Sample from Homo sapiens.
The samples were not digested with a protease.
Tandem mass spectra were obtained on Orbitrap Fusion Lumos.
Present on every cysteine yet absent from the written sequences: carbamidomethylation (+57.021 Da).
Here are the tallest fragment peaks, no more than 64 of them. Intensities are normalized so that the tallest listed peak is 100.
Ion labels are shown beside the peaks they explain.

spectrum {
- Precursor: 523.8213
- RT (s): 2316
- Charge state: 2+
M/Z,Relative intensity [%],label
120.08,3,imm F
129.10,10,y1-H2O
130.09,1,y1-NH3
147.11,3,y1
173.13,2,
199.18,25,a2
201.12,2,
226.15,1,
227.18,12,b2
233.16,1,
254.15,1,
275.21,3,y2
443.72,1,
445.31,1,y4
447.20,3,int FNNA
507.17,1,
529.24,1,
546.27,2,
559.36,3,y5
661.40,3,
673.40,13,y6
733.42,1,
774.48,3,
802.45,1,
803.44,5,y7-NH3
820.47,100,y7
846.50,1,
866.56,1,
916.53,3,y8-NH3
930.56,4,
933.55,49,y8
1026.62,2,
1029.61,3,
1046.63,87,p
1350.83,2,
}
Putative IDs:
1. ILFNNAVKK (prob. 99%)
Calculated mass: 1045.6284 Da
Matched intensity: 90%
Protein: Asparagine synthetase [glutamine-hydrolyzing] (ASNS, P08243)
Location: 237-245
Observed mass: 1045.628 Da
Order not shown by the fragments: A6-V7